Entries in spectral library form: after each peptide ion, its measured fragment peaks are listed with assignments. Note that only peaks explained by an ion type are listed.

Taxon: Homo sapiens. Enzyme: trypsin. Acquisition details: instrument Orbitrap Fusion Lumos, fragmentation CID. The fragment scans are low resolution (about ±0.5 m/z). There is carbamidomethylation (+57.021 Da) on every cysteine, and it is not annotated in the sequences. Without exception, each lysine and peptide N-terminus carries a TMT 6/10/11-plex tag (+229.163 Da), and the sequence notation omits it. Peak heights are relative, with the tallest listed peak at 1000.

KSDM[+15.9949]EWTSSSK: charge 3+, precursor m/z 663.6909
m/z 395.47 (I=1000) b3^2
m/z 533.64 (I=302) b5^2
m/z 550.38 (I=178) y3
m/z 626.71 (I=298) b6^2
m/z 738.46 (I=280) y5
m/z 739.44 (I=159) y5 iso1
m/z 924.54 (I=105) y6
m/z 1200.65 (I=95) y8
ID confidence: high

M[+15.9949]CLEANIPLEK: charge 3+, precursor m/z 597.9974
m/z 358.56 (I=518) y4^2
m/z 376.36 (I=50) y1
m/z 415.08 (I=21) y5^2
m/z 426.05 (I=23) b5^2
m/z 482.76 (I=68) b6^2
m/z 505.44 (I=74) y2
m/z 506.43 (I=30) y2 iso1
m/z 539.68 (I=1000) b7^2
m/z 618.50 (I=31) y3
m/z 715.59 (I=460) y4
m/z 779.40 (I=16) b4
m/z 964.51 (I=63) b6
m/z 1077.60 (I=115) b7
ID confidence: high

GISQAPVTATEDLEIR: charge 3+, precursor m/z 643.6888
m/z 288.23 (I=279) y2
m/z 417.29 (I=233) y3
m/z 483.45 (I=150) b8-18^2
m/z 492.30 (I=366) b8^2
m/z 518.87 (I=819) b9-18^2
m/z 524.30 (I=174) y9^2
m/z 527.85 (I=199) b9^2
m/z 530.26 (I=194) y4
m/z 569.36 (I=180) b10-18^2
m/z 578.38 (I=406) b10^2
m/z 615.36 (I=176) b4
m/z 622.41 (I=635) y11^2
m/z 633.90 (I=208) b11-18^2
m/z 637.84 (I=89) prec-18^3
m/z 686.46 (I=1000) b5
m/z 687.32 (I=117) b5 iso1
m/z 691.44 (I=119) b12-18^2
m/z 700.39 (I=121) b12^2
m/z 757.02 (I=438) b13^2
m/z 774.41 (I=351) y6
m/z 812.63 (I=179) b14-18^2
m/z 821.58 (I=431) b14^2
m/z 875.51 (I=485) y7
m/z 876.56 (I=171) y7 iso1
m/z 878.09 (I=335) b15^2
m/z 882.59 (I=309) b7
m/z 946.52 (I=201) y8
m/z 983.71 (I=93) b8
m/z 1047.56 (I=132) y9
m/z 1054.67 (I=99) b9
ID confidence: high